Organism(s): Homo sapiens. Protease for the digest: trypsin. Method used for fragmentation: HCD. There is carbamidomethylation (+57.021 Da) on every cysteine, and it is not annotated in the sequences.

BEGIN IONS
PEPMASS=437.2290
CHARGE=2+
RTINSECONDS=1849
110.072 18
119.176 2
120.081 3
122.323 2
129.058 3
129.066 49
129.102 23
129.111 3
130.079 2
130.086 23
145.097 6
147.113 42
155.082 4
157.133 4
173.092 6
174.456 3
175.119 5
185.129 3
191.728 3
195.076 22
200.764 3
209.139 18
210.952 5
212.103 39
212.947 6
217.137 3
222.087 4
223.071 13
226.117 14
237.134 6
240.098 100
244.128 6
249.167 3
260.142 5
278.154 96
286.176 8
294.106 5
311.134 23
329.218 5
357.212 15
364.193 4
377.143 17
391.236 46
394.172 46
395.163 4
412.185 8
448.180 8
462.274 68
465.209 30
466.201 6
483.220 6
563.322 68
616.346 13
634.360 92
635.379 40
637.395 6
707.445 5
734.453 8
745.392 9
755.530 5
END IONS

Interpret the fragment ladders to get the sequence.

A precursor at m/z 437.2290 with charge 2+ means a neutral mass of 872.443 Da.

y fragments, read from the C-terminus, starting with one water and one proton (19.018):
y1 147.113: +128.095 = K
y2 278.154: +131.041 = M
y3 391.236: +113.082 = L/I
y4 462.274: +71.038 = A
y5 563.322: +101.048 = T
y6 634.360: +71.038 = A
What is left from the last y ion to MH+: 239.09 = residues not identified by this step

The b series goes from the N-terminus, and its starting value is a proton (1.007):
b? 240.098: +239.091 = residues not identified by this step
b? 311.134: +71.036 = A
b? 412.185: +101.051 = T
b? 483.220: +71.035 = A
The last b ion falls 372.22 short of MH+ minus water, which corresponds to residues not identified by this step

Combined: {239.091}ATALMK. These steps give only the mass of each gap. Leu and Ile weigh the same, so both are written L.

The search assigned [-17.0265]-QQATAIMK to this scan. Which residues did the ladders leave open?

239.091 = [-17.0265]-QQ (calculated 239.091)
Peptide mass: 872.443 Da (calculated).

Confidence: 0.99
Fragment annotation: y1-H2O at 129.102; y1-NH3 at 130.086; internal AT-CO at 145.097; y1 at 147.113; internal AT-H2O at 155.082; internal AI-CO at 157.133; internal AT at 173.092; internal AI at 185.129; a2 at 212.103; b2-H2O at 222.087; b2-NH3 at 223.071; internal ATA-H2O at 226.117; b2 at 240.098; internal ATA at 244.128; y2-H2O at 260.142; y2 at 278.154; internal TAI at 286.176; b3-NH3 at 294.106; b3 at 311.134; internal ATAI at 357.212; y3 at 391.236; b4-H2O at 394.172; b4 at 412.185; y4 at 462.274; b5-H2O at 465.209; b5 at 483.220; y5 at 563.322; y6-H2O at 616.346; y6 at 634.360; y7-NH3 at 745.392